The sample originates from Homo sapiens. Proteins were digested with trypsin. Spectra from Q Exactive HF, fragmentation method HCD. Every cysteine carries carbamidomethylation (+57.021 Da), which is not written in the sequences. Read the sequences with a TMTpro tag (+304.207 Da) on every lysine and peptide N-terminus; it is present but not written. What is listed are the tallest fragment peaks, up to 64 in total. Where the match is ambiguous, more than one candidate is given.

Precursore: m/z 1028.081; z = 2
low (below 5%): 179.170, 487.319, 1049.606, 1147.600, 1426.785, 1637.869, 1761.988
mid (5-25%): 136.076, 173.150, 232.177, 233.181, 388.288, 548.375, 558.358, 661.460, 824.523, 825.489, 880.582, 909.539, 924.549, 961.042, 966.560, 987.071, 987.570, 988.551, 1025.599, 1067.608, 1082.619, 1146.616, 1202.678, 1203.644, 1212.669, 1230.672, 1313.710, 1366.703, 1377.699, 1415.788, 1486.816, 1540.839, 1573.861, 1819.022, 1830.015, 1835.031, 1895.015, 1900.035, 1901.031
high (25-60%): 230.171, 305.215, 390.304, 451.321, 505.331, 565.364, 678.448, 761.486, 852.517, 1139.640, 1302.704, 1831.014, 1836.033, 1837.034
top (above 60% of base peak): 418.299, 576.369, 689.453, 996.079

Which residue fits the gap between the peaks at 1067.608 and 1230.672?
That is a gap of 163.064, so it matches tyrosine (Y) (residue mass 163.063).

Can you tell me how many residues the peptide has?
Length: 13 residues.

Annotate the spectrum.
689.453 [b4] | 576.369 [b3] | 996.079 [precursor-CH4SO²⁺] | 418.299 [b1] | 451.321 [y1] | 505.331 [b2] | 305.215 [cleaved tag] | 565.364 [y2] | 852.517 [b5] | 1302.704 [y9-CH4SO] | 1139.640 [y8-CH4SO] | 390.304 [a1] | 761.486 [y4-CH4SO] | 678.448 [y3] | 661.460 [a4] | 1203.644 [y8] | 1067.608 [b8] | 924.549 [y5-CH4SO] | 548.375 [a3] | 909.539 [b6] | 1202.678 [a9] | 1082.619 [y7-CH4SO] | 558.358 [b3-H2O] | 966.560 [b7] | 1366.703 [y9] | 1573.861 [y12-CH4SO] | 1230.672 [b9] | 824.523 [a5] | 1313.710 [b10-CH4SO] | 1415.788 [y10-CH4SO] | 1212.669 [b9-H2O] | 1025.599 [y6-CH4SO] | 988.551 [y5] | 825.489 [y4] | 1377.699 [b10] | 1486.816 [y11-CH4SO] | 136.076 [Y immonium] | 1540.839 [b12-CH4SO] | 1146.616 [y7] | 1049.606 [b8-H2O] | 1426.785 [b11-CH4SO] | 487.319 [b2-H2O] | 1637.869 [y12]

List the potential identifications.
LSAIYGGTYM[Oxidation]LNK, 99%